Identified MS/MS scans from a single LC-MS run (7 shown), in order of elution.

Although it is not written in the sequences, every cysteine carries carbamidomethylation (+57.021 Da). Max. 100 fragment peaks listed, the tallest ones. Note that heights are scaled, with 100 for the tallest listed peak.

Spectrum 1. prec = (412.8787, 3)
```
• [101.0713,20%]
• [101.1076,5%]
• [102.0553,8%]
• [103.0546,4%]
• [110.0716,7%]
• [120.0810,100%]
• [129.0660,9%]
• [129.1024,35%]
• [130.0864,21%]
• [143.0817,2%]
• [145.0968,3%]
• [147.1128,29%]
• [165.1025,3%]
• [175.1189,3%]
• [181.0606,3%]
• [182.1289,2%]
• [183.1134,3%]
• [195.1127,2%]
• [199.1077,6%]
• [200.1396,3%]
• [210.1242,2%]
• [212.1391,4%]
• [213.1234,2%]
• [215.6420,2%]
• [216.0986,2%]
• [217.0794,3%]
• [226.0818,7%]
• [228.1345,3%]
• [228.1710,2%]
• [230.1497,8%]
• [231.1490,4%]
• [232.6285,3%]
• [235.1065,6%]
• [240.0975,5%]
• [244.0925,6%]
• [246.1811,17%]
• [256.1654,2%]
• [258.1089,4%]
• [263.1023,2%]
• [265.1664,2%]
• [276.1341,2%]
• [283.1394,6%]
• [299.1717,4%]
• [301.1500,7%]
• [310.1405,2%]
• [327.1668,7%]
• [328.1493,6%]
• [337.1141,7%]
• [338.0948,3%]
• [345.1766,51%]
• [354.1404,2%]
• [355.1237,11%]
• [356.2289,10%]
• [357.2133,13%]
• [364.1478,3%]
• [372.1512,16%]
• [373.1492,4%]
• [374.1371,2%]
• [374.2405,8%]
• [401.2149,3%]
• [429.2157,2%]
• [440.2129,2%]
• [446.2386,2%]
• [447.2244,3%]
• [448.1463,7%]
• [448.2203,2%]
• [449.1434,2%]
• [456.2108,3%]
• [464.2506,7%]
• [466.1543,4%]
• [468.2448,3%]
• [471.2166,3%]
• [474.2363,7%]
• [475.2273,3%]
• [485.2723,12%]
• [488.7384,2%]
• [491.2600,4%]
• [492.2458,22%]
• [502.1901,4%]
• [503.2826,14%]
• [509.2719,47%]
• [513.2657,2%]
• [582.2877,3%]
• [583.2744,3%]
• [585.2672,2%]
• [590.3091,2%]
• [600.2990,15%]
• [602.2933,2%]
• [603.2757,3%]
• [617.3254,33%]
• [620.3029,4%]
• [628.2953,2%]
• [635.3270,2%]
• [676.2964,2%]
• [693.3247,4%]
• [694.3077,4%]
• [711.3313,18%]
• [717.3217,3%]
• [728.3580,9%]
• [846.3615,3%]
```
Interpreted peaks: 147.11: y1 +K; 246.18: y2 +V; 374.24: y3 +Q; 503.28: y4 +E; 617.33: y5 +N; 230.15: b2 +KT; 345.18: b3 +D; 492.25: b4 +F; 620.30: b5 +Q; 129.10: y1-H2O; 130.09: y1-NH3; 228.17: y2-H2O; 356.23: y3-H2O; 357.21: y3-NH3; 485.27: y4-H2O; 600.30: y5-NH3; 728.36: y6-NH3; 212.14: b2-H2O; 213.12: b2-NH3; 327.17: b3-H2O; 328.15: b3-NH3; 474.24: b4-H2O; 602.29: b5-H2O; 603.28: b5-NH3; 717.32: b6-NH3; 846.36: b7-NH3; 101.11: a1; 464.25: a4; 200.14: internal-QV-CO; 216.10: internal-NE-CO; 226.08: internal-NE-H2O; 228.13: internal-QV; 235.11: internal-DF-CO; 240.10: internal-EQ-H2O; 244.09: internal-NE; 258.11: internal-EQ; 263.10: internal-DF; 276.13: internal-FQ; 354.14: internal-QNE-H2O; 364.15: internal-TDF; 372.15: internal-QNE; 471.22: internal-NEQV; 101.07: imm. Q; 102.06: imm. E; 120.08: imm. F
Best candidate: KTDFQNEQVK, probability 99%
Modified residues: none
Precursor mass error: -0.3 ppm
Protein: Peptidase, M16 family (PBR_1208, D8DZ96)
Species: Segatella baroniae

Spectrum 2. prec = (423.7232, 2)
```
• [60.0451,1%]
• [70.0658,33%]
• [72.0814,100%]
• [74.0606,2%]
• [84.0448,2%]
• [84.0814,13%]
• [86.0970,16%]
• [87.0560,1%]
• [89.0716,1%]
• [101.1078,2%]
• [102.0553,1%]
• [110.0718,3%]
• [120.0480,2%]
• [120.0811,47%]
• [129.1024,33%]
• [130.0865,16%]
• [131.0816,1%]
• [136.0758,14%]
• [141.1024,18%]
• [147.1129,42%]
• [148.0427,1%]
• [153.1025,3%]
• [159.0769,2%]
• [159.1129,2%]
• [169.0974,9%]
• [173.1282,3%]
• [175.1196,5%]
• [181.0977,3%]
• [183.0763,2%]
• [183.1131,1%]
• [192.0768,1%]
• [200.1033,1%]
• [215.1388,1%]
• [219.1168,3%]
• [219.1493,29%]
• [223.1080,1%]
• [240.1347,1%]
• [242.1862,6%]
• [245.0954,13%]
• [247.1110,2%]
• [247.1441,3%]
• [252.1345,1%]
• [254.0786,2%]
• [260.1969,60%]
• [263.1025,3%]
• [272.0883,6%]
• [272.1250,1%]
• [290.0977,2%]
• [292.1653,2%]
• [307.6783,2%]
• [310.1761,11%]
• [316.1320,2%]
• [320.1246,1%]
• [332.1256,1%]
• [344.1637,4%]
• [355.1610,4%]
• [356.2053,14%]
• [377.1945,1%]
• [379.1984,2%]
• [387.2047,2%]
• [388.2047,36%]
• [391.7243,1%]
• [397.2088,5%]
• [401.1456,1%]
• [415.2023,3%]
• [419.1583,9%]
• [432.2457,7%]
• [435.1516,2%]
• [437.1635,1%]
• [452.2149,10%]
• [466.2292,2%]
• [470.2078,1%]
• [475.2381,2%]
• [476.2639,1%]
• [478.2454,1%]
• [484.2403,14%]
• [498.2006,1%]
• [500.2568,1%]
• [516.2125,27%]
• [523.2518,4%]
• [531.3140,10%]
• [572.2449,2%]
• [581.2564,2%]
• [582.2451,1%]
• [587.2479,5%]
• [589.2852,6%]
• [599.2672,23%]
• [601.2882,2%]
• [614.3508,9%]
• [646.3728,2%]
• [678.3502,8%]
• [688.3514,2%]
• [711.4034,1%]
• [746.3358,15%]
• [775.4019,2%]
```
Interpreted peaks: 147.11: y1 +K; 260.20: y2 +I; 432.25: y4 +GD; 531.31: y5 +V; 678.35: y6 +M(ox); 775.40: y7 +P; 388.20: y7(2+); 169.10: b2 +AP; 316.13: b3 +M(ox); 415.20: b4 +V; 587.25: b6 +GD; 129.10: y1-H2O; 130.09: y1-NH3; 242.19: y2-H2O; 614.35: y6-CH4SO; 711.40: y7-CH4SO; 356.21: y7-CH4SO(2+); 379.20: y7-H2O(2+); 252.13: b3-CH4SO; 523.25: b6-CH4SO; 141.10: a2; 387.20: a4; 391.72: p-CH4SO(2+); 219.12: internal-M(ox)V-CO; 245.10: internal-PM(ox); 247.11: internal-M(ox)V; 272.13: internal-VGD; 344.16: internal-PM(ox)V; 419.16: internal-M(ox)VGD; 516.21: internal-PM(ox)VGD; 70.07: imm. P; 72.08: imm. V; 84.08: imm. K-NH3; 86.10: imm. L/I; 101.11: imm. K
Best candidate: APM(ox)VGDIK, probability 99%
Modified residues: oxidation on M3
Precursor mass error: +0.2 ppm
Protein: Uncharacterized protein (PBR_0995, D8DXE7)
Species: Segatella baroniae
Another precursor seems to contribute: VFDSSYK (2+), giving 247.14: b2; 310.18: y2; 397.21: y3; 484.24: y4; 599.27: y5; 746.34: y6

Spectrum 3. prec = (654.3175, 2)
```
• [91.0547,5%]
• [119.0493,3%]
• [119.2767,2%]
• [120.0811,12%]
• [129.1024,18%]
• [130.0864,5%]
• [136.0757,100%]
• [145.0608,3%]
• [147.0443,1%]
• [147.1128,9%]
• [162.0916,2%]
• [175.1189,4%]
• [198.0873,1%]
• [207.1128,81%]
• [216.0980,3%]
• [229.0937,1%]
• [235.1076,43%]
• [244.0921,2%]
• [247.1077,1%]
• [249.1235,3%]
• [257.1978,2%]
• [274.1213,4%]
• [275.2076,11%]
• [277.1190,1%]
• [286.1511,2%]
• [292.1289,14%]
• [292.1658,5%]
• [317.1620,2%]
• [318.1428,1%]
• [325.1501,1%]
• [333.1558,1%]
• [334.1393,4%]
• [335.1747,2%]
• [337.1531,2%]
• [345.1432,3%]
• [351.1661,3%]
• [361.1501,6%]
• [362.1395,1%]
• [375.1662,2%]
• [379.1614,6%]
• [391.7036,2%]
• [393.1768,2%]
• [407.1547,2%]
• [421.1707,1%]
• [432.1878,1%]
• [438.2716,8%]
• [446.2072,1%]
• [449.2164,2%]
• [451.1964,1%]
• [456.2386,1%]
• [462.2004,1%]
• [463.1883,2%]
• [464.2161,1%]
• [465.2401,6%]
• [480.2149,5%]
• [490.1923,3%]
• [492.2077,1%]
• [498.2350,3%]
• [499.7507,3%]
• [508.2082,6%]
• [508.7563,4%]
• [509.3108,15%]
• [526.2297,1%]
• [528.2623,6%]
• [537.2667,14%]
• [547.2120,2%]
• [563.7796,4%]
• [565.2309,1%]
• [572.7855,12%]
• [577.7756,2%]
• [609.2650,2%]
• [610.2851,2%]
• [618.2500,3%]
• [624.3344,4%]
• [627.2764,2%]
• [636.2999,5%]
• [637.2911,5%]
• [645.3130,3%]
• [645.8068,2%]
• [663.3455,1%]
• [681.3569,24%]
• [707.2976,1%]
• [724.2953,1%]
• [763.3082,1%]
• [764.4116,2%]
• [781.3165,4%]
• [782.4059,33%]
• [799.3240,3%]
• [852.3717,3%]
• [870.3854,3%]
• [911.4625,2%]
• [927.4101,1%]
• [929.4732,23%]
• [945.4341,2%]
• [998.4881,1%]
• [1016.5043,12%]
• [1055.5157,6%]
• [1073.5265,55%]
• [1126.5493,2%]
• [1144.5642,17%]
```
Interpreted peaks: 147.11: y1 +K; 275.21: y2 +K; 438.27: y3 +Y; 509.31: y4 +A; 624.33: y5 +D; 681.36: y6 +G; 782.41: y7 +T; 391.70: y7(2+); 929.47: y8 +F; 465.24: y8(2+); 1016.50: y9 +S; 508.76: y9(2+); 1073.53: y10 +G; 537.27: y10(2+); 1144.56: y11 +A; 572.79: y11(2+); 235.11: b2 +YA; 292.13: b3 +G; 379.16: b4 +S; 526.23: b5 +F; 627.28: b6 +T; 799.32: b8 +GD; 129.10: y1-H2O; 130.09: y1-NH3; 257.20: y2-H2O; 663.35: y6-H2O; 911.46: y8-H2O; 456.24: y8-H2O(2+); 998.49: y9-H2O; 499.75: y9-H2O(2+); 1055.52: y10-H2O; 528.26: y10-H2O(2+); 1126.55: y11-H2O; 563.78: y11-H2O(2+); 274.12: b3-H2O; 361.15: b4-H2O; 609.27: b6-H2O; 781.32: b8-H2O; 207.11: a2; 351.17: a4; 498.24: a5; 645.31: p-H2O(2+); 645.81: p-NH3(2+); 145.06: internal-GS; 198.09: internal-AGS-H2O; 216.10: internal-AGS; 244.09: internal-GDA; 249.12: internal-FT; 292.17: internal-YK; 345.14: internal-TGDA; 393.18: internal-GSFT; 407.15: internal-GDAY; 421.17: internal-FTGD; 120.08: imm. F; 136.08: imm. Y
Best candidate: YAGSFTGDAYKK, probability 99%
Modified residues: none
Precursor mass error: +0.8 ppm
Protein: Putative polysaccharide biosynthesis protein (PBR_1868, D8DUW5)
Species: Segatella baroniae

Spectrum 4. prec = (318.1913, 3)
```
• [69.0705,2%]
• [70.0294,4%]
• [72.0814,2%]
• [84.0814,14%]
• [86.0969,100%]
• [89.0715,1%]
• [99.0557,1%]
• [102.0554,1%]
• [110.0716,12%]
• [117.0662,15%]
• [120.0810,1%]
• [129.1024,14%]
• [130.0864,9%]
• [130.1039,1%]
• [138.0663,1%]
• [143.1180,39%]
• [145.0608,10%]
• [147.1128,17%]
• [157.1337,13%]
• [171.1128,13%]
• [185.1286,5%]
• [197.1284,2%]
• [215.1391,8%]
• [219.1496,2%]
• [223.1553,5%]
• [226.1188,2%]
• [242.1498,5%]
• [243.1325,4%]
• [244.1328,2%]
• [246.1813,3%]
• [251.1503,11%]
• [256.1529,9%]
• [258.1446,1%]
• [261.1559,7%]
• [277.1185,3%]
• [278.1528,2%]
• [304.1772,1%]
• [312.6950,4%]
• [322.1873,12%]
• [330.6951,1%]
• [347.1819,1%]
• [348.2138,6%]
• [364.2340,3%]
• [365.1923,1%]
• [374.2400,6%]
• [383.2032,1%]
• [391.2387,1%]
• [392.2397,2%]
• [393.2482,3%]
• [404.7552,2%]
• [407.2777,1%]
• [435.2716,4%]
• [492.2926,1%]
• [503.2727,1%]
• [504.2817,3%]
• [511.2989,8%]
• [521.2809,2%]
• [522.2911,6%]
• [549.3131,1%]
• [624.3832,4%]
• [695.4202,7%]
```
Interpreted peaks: 147.11: y1 +K; 261.16: y2 +N; 374.24: y3 +I; 511.30: y4 +H; 256.15: y4(2+); 624.38: y5 +L; 312.70: y5(2+); 695.42: y6 +A; 348.21: y6(2+); 404.76: y7(2+) +L; 145.06: b2 +SG; 258.14: b3 +L; 129.10: y1-H2O; 130.09: y1-NH3; 117.07: a2; 143.12: internal-GL-CO; 157.13: internal-LA-CO; 171.11: internal-GL; 185.13: internal-LA; 223.16: internal-LH-CO; 242.15: internal-GLA; 251.15: internal-LH; 322.19: internal-ALH; 364.23: internal-LHI; 365.19: internal-HIN; 435.27: internal-LALH; 84.08: imm. K-NH3; 86.10: imm. L/I; 110.07: imm. H; 130.10: y1-H2O M+1
Best candidate: SGLALHINK, probability 99%
Modified residues: none
Precursor mass error: +2.0 ppm
Protein: Small ribosomal subunit protein bS20 (rpsT, D8DUA5)
Species: Segatella baroniae

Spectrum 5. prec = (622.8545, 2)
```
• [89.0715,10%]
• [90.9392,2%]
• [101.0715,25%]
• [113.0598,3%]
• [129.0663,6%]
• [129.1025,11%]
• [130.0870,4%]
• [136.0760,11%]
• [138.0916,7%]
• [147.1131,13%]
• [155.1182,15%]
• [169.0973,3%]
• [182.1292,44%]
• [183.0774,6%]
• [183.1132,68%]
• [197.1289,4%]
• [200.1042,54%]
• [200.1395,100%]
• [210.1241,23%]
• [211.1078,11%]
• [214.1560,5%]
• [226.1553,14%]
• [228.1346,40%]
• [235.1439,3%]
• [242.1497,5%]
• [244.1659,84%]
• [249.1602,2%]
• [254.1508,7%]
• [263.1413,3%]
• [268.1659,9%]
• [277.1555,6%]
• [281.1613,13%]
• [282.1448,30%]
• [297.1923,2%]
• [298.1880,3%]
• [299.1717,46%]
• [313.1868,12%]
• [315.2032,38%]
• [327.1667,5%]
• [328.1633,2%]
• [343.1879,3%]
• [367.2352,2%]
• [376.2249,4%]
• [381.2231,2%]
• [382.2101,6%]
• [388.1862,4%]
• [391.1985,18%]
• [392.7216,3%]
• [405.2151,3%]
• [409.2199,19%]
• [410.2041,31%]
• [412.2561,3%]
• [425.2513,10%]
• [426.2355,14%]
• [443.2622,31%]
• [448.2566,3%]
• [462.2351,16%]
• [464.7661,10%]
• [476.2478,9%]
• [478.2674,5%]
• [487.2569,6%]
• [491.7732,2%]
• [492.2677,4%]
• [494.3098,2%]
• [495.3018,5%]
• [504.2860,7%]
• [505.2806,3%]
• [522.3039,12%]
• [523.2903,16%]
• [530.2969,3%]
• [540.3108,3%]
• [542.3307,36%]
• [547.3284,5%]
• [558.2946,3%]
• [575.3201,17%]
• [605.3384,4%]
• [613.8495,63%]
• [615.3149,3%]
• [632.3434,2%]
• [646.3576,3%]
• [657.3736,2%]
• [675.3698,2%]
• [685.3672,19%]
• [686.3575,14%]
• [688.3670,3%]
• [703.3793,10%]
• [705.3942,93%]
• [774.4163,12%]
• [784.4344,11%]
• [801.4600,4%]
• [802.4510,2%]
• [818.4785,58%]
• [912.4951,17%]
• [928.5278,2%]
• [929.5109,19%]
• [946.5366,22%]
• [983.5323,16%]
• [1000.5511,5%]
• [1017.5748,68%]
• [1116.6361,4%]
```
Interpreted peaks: 147.11: y1 +K; 244.17: y2 +P; 315.20: y3 +A; 443.26: y4 +Q; 542.33: y5 +V; 705.39: y6 +Y; 818.48: y7 +I; 946.54: y8 +Q; 1017.57: y9 +A; 1116.64: y10 +V; 228.13: b2 +QV; 299.17: b3 +A; 540.31: b5 +QI; 703.38: b6 +Y; 802.45: b7 +V; 129.10: y1-H2O; 130.09: y1-NH3; 226.16: y2-H2O; 297.19: y3-H2O; 425.25: y4-H2O; 426.24: y4-NH3; 688.37: y6-NH3; 929.51: y8-NH3; 1000.55: y9-NH3; 210.12: b2-H2O; 211.11: b2-NH3; 281.16: b3-H2O; 282.14: b3-NH3; 409.22: b4-H2O; 410.20: b4-NH3; 522.30: b5-H2O; 523.29: b5-NH3; 685.37: b6-H2O; 686.36: b6-NH3; 784.43: b7-H2O; 912.50: b8-H2O; 983.53: b9-H2O; 101.07: a1; 200.14: a2; 613.85: p-H2O(2+); 169.10: internal-AP; 200.10: internal-AQ; 214.16: internal-QI-CO; 235.14: internal-YV-CO; 242.15: internal-QI; 249.16: internal-IY-CO; 263.14: internal-YV; 277.16: internal-IY; 313.19: internal-AQI; 376.22: internal-IYV; 391.20: internal-YVQ; 405.22: internal-QIY; 412.26: internal-VAQI; 462.24: internal-YVQA; 476.25: internal-AQIY; 504.29: internal-QIYV; 136.08: imm. Y
Best candidate: QVAQIYVQAPK, probability 99%
Modified residues: none
Precursor mass error: +1.6 ppm
Protein: Exo-1,4-beta glucosidase (PBR_0352, D8DY03)
Species: Segatella baroniae

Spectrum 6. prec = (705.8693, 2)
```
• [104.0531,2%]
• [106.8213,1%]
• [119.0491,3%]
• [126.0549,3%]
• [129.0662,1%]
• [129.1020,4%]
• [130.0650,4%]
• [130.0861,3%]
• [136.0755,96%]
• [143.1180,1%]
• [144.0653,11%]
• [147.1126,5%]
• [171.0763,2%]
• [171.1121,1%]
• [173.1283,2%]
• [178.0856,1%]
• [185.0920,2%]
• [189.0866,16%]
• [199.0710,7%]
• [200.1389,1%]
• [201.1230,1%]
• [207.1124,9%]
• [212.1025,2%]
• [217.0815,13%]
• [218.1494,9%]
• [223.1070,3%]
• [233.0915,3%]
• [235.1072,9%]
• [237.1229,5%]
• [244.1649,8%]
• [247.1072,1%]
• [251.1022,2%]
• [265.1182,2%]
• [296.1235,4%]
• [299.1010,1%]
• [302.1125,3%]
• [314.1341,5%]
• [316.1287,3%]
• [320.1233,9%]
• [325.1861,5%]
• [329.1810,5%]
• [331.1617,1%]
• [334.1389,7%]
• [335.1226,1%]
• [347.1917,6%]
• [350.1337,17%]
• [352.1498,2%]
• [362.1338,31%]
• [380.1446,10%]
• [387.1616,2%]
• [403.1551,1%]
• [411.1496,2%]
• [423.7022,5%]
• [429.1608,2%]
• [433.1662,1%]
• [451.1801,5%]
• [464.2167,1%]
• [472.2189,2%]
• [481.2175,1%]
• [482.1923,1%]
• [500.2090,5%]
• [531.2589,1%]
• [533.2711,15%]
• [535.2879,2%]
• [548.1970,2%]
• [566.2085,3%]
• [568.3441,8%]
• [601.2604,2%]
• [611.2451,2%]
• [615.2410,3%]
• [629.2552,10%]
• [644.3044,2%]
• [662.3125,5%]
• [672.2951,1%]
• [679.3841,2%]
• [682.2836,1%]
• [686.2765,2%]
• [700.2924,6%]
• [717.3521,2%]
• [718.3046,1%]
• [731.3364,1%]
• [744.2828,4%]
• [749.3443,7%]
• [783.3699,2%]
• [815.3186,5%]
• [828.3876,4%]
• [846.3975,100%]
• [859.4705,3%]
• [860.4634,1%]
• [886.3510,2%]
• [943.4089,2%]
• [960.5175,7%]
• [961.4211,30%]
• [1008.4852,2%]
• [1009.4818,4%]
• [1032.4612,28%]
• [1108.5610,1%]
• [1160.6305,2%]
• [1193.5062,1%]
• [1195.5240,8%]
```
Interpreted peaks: 147.11: y1 +K; 244.16: y2 +P; 568.34: y5 +PNI; 859.47: y7 +YQ; 960.52: y8 +T; 1160.63: y10 +SI; 251.10: b2 +YS; 129.10: y1-H2O; 130.09: y1-NH3; 233.09: b2-H2O; 320.12: b3-H2O; 223.11: a2; 325.19: internal-PNI; 136.08: imm. Y
Best candidate: YSSITYQPNIPK, probability 99%
Modified residues: none
Precursor mass error: +3.5 ppm
Protein: Fibronectin type III domain protein (PBR_2610, D8DYW5)
Species: Segatella baroniae
Another precursor seems to contribute: DTYADPSEWEAK (2+), giving 217.08: b2; 218.15: y2; 347.19: y3; 380.14: b3; 451.18: b4; 533.27: y4; 566.21: b5; 662.31: y5; 749.34: y6; 846.40: y7; 961.42: y8; 1032.46: y9; 1195.52: y10

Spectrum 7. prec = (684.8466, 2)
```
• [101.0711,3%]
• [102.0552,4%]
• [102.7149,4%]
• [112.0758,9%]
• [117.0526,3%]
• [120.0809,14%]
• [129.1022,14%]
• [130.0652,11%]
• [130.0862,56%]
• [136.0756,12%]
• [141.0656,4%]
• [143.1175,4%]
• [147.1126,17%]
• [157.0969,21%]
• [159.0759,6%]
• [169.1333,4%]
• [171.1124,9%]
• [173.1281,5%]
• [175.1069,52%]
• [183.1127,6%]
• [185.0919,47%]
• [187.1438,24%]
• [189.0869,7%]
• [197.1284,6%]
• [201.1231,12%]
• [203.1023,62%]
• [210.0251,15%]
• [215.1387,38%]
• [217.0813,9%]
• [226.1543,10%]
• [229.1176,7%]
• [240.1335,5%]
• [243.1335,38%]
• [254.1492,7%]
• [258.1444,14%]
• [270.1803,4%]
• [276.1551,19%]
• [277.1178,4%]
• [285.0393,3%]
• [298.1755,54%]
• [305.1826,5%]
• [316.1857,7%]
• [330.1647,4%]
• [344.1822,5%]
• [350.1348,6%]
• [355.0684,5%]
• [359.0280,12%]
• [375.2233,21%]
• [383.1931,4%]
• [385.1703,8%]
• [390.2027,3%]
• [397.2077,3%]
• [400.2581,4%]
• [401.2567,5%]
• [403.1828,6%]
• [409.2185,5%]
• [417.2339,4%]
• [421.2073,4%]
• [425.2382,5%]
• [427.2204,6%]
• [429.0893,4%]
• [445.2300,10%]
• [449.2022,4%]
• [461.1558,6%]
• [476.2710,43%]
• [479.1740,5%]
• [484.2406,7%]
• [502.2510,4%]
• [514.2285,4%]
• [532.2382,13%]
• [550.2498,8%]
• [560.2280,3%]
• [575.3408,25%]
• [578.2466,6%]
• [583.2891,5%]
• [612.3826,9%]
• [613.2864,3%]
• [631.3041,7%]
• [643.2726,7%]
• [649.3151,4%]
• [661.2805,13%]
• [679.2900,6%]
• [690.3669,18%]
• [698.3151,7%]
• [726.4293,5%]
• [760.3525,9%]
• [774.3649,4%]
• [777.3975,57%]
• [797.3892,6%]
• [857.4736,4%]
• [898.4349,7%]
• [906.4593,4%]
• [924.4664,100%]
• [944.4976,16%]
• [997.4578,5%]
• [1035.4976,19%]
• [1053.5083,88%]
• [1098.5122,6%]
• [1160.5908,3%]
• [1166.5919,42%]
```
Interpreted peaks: 147.11: y1 +K; 276.16: y2 +E; 375.22: y3 +V; 476.27: y4 +T; 575.34: y5 +V; 690.37: y6 +D; 777.40: y7 +S; 924.47: y8 +F; 1053.51: y9 +E; 1166.59: y10 +I; 203.10: b2 +TT; 316.19: b3 +I; 445.23: b4 +E; 129.10: y1-H2O; 130.09: y1-NH3; 258.14: y2-H2O; 906.46: y8-H2O; 1035.50: y9-H2O; 185.09: b2-H2O; 298.18: b3-H2O; 427.22: b4-H2O; 175.11: a2; 417.23: a4; 173.13: internal-VT-CO; 183.11: internal-VT-H2O; 187.14: internal-TI-CO; 197.13: internal-TI-H2O; 201.12: internal-VT; 215.14: internal-TI; 229.12: internal-VE; 243.13: internal-IE; 277.12: internal-EF; 330.16: internal-TVE; 344.18: internal-TIE; 350.13: internal-FSD; 390.20: internal-IEF; 403.18: internal-SDVT; 449.20: internal-FSDV; 479.17: internal-EFSD; 102.06: imm. E; 120.08: imm. F
Best candidate: TTIEFSDVTVEK, probability 99%
Modified residues: none
Precursor mass error: -2.5 ppm
Protein: Nucleic acid-binding domain protein (PBR_2165, D8DWT7)
Species: Segatella baroniae

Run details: Derived from Segatella baroniae B14. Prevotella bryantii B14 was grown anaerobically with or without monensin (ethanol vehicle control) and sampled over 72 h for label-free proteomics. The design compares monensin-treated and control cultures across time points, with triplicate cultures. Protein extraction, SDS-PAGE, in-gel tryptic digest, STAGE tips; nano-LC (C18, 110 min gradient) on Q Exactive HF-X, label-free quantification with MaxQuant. The sample: strain: B14; material: cells; medium: M2-B. Proteins were cut into peptides with trypsin. The technique used to fragment the peptides was HCD.